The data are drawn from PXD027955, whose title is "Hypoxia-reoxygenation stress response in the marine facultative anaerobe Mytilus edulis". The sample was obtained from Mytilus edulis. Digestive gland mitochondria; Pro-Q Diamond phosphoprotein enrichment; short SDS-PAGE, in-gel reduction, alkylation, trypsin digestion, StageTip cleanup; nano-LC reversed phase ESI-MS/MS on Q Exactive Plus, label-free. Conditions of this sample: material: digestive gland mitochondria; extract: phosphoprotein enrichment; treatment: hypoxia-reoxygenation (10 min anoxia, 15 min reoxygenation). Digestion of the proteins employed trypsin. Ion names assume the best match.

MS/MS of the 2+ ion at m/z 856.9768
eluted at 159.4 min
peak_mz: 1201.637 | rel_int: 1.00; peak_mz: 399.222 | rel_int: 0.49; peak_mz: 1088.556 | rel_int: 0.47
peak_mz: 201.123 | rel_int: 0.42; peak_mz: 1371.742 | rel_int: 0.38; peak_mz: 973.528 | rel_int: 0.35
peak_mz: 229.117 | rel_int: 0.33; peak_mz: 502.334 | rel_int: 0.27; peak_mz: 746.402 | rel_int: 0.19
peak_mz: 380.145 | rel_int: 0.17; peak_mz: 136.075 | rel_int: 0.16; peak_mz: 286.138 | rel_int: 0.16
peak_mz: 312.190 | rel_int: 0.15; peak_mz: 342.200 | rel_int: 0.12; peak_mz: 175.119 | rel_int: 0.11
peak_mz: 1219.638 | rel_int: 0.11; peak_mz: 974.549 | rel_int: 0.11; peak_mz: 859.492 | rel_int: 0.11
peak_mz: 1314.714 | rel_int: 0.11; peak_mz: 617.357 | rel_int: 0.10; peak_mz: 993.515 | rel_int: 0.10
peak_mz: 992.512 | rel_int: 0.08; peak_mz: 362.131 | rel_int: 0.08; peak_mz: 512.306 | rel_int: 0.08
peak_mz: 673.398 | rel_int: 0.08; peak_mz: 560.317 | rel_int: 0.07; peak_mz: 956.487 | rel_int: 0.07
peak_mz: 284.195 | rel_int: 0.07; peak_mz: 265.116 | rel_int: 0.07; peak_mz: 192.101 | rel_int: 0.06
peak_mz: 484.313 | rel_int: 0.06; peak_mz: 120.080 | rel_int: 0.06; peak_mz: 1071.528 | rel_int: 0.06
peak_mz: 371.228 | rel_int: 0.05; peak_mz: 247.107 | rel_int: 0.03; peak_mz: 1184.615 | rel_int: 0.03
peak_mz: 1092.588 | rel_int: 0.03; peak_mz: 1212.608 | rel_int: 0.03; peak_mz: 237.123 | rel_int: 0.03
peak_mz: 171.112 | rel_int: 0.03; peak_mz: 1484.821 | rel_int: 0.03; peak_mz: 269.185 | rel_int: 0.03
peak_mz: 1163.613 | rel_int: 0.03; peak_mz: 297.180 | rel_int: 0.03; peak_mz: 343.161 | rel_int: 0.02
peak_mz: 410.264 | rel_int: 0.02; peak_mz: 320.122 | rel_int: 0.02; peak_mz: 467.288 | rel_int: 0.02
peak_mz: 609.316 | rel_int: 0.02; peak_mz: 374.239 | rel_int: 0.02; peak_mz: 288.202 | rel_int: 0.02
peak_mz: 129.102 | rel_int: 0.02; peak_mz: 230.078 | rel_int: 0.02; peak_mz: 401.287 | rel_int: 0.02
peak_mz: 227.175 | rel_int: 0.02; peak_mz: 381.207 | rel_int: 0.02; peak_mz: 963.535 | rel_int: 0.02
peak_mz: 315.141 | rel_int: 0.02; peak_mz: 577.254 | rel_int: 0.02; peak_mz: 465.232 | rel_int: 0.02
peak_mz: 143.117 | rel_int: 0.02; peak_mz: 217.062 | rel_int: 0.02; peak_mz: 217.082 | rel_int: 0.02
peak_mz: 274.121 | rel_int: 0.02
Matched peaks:
int(LG-CO)	143.117
int(LG)	171.112
y1	175.119
a2	201.123
int(DT)	217.082
int(LL)	227.175
b2	229.117
int(DN)	230.078
int(LLG)	284.195
y2	288.202
b3	342.200
int(LDN)	343.161
a4	371.228
b4-H2O	381.207
b4	399.222
y3	401.287
a5	484.313
y4	502.334
b5	512.306
y5	617.357
y6	746.402
y7	859.492
y8	973.528
y9-NH3	1071.528
y9	1088.556
y10-NH3	1184.615
y10	1201.637
y11	1314.714
y12	1371.742
y13	1484.821
Putative IDs:
- DLLGILDNIEDTLIR 99%
PTMs: none; Molecular formula: C75H129N19O26; Precursor error: +2.0 ppm; Share of listed intensity explained: 71%; Cleavages seen: 13 of 14; Measured neutral mass: 1711.939 Da
Likely also present: YTDIGAVGFDLWQVK, 2+, precursor 856.44. Ions: b2 265.116, y3 374.239, b3 380.145, y4 560.317, y5 673.398, y8 992.512, y11 1219.638